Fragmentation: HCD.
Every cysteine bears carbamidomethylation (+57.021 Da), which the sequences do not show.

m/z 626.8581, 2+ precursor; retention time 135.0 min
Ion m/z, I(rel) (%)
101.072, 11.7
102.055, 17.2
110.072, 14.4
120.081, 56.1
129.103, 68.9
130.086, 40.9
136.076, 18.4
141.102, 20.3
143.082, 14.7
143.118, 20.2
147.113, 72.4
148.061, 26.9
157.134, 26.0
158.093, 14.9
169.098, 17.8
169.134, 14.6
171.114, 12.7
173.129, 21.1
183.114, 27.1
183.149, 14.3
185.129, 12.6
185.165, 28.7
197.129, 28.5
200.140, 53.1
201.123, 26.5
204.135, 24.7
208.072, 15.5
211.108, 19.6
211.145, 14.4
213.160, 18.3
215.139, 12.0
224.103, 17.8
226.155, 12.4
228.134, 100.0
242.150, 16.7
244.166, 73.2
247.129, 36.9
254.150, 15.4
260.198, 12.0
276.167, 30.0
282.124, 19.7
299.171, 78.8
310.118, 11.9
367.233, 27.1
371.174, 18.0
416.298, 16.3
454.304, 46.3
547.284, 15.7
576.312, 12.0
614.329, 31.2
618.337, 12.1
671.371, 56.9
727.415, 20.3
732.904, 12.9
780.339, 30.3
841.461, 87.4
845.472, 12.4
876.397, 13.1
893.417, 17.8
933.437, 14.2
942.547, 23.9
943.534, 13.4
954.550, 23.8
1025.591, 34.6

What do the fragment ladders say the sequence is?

Charge 2+ and m/z 626.8581 put the neutral mass of the precursor at 1251.702 Da.

y ions in order from the C-terminus, measured from water plus a proton (19.018):
y1 147.113: +128.095 = K
y2 244.166: +97.053 = P
y4 454.304: +210.138 = a gap that fits L/I + P (order open)
y5 614.329: +160.025 = C(+57.02)
y6 727.415: +113.086 = L/I
y7 841.461: +114.046 = N
y8 954.550: +113.089 = L/I
y9 1025.591: +71.041 = A
Gap from the last y ion to MH+: 227.12 = a gap that fits L/I + N, or Q + V (order open)

b ions read from the N-terminal end; the starting point is a proton (1.007):
b2 228.134: +227.127 = a gap that fits A + R, or L/I + N, or Q + V (order open)
b3 299.171: +71.037 = A

Together the steps give <227.127>ALNLC<210.138>PK, with each open stretch written as its mass. L is written for L/I.

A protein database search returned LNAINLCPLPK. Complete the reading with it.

LN accounts for the 227.127 gap (calc. 227.127).
PL accounts for the 210.138 gap (calc. 210.137).
Calculated mass 1251.701 Da; observed 1251.702 Da.

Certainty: 99%
Assigned peaks: 228.134 -> b2, 841.461 -> y7, 299.171 -> b3, 244.166 -> y2, 147.113 -> y1, 129.103 -> y1-H2O, 200.140 -> a2, 454.304 -> y4, 130.086 -> y1-NH3, 1025.591 -> y9, 614.329 -> y5, 954.550 -> y8, 727.415 -> y6, 211.108 -> b2-NH3, 371.174 -> int(LCP), 226.155 -> y2-H2O